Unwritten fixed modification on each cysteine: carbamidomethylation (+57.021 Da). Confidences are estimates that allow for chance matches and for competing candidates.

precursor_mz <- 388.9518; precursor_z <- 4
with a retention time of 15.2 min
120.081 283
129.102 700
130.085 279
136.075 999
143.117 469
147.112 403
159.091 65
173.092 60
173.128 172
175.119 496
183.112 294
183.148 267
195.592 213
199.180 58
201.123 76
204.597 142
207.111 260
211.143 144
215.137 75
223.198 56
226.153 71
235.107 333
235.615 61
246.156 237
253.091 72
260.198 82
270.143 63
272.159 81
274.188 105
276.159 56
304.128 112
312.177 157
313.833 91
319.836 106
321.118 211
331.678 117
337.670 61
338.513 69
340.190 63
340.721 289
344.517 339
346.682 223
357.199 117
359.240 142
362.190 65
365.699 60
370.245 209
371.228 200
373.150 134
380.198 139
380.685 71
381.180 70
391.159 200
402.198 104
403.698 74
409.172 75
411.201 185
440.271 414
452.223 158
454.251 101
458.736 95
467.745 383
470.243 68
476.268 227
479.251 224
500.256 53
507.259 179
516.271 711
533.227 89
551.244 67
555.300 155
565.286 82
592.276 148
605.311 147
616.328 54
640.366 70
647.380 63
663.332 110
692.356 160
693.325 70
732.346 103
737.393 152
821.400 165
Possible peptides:
1. YASSLPLEHDHRK | 0.99
Molecular formula: C68H105N21O21; Theoretical neutral mass: 1551.7794 Da; Intensity explained: 43%; Backbone bonds with an ion: 10 of 12; Protein: protein kinase C (pkn-1, A0A4V0ILM7); Organism: Caenorhabditis elegans; Precursor neutral mass: 1551.778 Da
Assigned peaks:
* 147.11 = y1
* 440.27 = y3
* 555.30 = y4
* 692.36 = y5
* 346.68 = y5^2+
* 821.40 = y6
* 411.20 = y6^2+
* 467.75 = y7^2+
* 516.27 = y8^2+
* 344.52 = y8^3+
* 616.33 = y10^2+
* 235.11 = b2
* 409.17 = b4
* 129.10 = y1-H2O
* 130.09 = y1-NH3
* 402.20 = y6-H2O^2+
* 458.74 = y7-H2O^2+
* 304.13 = b3-H2O
* 391.16 = b4-H2O
* 207.11 = a2
* 136.08 = Imm-Y

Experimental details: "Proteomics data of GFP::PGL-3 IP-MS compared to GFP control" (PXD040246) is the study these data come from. The sample was obtained from Caenorhabditis elegans. Sample details: material: embryos; treatment: heat stress (26 °C); extract: GFP-Trap immunoprecipitation. Digested with trypsin. Note that the data were acquired on Orbitrap Exploris 480 with HCD fragmentation.